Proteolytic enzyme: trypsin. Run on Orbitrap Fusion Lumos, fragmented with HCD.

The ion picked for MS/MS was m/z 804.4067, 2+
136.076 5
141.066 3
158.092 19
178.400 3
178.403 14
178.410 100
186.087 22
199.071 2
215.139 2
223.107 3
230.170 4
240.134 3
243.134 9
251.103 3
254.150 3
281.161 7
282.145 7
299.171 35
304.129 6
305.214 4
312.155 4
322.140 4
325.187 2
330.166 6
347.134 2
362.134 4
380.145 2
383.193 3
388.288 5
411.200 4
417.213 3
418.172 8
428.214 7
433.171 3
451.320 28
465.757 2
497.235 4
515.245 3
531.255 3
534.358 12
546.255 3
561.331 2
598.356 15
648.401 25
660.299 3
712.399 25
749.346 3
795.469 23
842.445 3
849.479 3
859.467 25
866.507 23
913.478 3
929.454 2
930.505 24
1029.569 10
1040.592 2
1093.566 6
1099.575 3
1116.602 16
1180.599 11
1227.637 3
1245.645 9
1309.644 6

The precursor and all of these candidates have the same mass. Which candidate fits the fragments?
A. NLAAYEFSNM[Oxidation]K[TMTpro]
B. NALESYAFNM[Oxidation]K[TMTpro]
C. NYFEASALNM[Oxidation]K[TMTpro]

Answer: B
The counts of b and y ions that match are 5 for A, 14 for B and 3 for C.

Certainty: confident
Matched peaks: y1 +K[TMTpro] 451.32, y2 +M[Oxidation] 598.36, y3 +N 712.40, y4 +F 859.47, y5 +A 930.51, y5++ 465.76, y6 +Y 1093.57, y7 +S 1180.60, y8 +E 1309.64, b2 +NA 186.09, b3 +L 299.17, b4 +E 428.21, b5 +S 515.25, b7 +YA 749.35, y2-CH4SO 534.36, y3-CH4SO 648.40, y4-CH4SO 795.47, y4-NH3 842.45, y5-CH4SO 866.51, y5-NH3 913.48, y6-CH4SO 1029.57, y7-CH4SO 1116.60, y8-CH4SO 1245.65, b3-H2O 281.16, b3-NH3 282.15, b5-H2O 497.24, b6-H2O 660.30, a2 158.09, LE-CO internal 215.14, SY-CO internal 223.11, LE internal 243.13, SY internal 251.10, SYA-H2O internal 304.13, LES-H2O internal 312.16, SYA internal 322.14, LES internal 330.17, ESY-H2O internal 362.13, ESY internal 380.15, imm(Y) 136.08, tag ion 305.21